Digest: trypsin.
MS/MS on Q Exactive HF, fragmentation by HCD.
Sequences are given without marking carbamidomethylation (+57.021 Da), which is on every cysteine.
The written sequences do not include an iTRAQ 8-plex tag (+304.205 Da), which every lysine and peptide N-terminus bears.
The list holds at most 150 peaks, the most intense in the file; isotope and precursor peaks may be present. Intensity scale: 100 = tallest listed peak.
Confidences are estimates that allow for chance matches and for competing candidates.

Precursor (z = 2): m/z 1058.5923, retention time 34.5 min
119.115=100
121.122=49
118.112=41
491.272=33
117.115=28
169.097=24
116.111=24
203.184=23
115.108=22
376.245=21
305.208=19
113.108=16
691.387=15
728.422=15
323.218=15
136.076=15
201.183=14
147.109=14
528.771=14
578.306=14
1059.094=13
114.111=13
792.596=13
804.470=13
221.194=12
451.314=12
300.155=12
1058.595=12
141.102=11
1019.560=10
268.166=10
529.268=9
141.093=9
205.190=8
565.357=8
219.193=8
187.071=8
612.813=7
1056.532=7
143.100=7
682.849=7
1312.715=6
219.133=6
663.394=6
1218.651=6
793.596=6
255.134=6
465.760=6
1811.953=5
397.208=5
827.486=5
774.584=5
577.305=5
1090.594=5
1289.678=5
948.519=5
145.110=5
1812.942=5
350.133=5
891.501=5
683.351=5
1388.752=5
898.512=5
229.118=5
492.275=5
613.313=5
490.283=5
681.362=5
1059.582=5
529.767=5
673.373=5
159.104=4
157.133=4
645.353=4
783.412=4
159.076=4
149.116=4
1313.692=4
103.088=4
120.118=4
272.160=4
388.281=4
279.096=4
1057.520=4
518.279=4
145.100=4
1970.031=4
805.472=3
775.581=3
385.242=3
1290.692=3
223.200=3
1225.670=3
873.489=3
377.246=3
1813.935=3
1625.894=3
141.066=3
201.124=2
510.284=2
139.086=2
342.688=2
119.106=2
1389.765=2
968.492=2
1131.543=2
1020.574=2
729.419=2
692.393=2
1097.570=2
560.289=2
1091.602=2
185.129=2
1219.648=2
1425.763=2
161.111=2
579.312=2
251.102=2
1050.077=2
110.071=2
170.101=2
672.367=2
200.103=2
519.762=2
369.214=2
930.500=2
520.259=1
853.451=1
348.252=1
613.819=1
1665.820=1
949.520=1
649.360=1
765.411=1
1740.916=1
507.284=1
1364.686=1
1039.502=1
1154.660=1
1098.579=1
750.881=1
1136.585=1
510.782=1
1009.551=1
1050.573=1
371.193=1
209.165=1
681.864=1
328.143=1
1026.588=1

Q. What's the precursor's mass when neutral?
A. Result 2115.170 Da; calc: (m/z − 1.00728) × 2.

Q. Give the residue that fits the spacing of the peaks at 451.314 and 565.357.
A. It works out to 114.043, which fits asparagine (N) (residue mass 114.043).

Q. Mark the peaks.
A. y1 451.314, y2 565.357, y3 728.422, y4 827.486, y5 898.512, y6 1026.588, y9 1225.670, y10 1312.715, y13 1625.894, y14 1740.916, b1 376.245, b2 491.272, b3 578.306, b4 691.387, b5 804.470, b6 891.501, b7 948.519, b8 1019.560, b9 1090.594, b10 1218.651, b11 1289.678, b12 1388.752, y6-NH3 1009.551, b3-H2O 560.289, b4-H2O 673.373, b6-H2O 873.489, b7-H2O 930.500, a1 348.252, a4 663.394, precursor-NH3++ 1050.077, GAA internal 200.103, imm(Y) 136.076, intact tag 305.208, reporter 113.108, reporter 114.111, reporter 115.108, reporter 116.111, reporter 117.115, reporter 118.112, reporter 119.106, reporter 119.115, reporter 120.118, reporter 121.122, b1 isotope 377.246, b2 isotope 492.275, b3 isotope 579.312, b4 isotope 692.393, y3 isotope 729.419, b5 isotope 805.472, b7 isotope 949.520, precursor-NH3++ isotope 1050.573, b9 isotope 1091.602, b10 isotope 1219.648, b11 isotope 1290.692, b12 isotope 1389.765

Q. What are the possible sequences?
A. {"AN(+0.98)SLISGAAQAVYNK": "confident, 99%"}

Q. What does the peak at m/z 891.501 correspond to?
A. The peak at m/z 891.501 is b6: the first 6 residues (ANSLIS), charge 1+.

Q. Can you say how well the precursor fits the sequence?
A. m/z (calc) = 1058.5965; error = -4.0 ppm.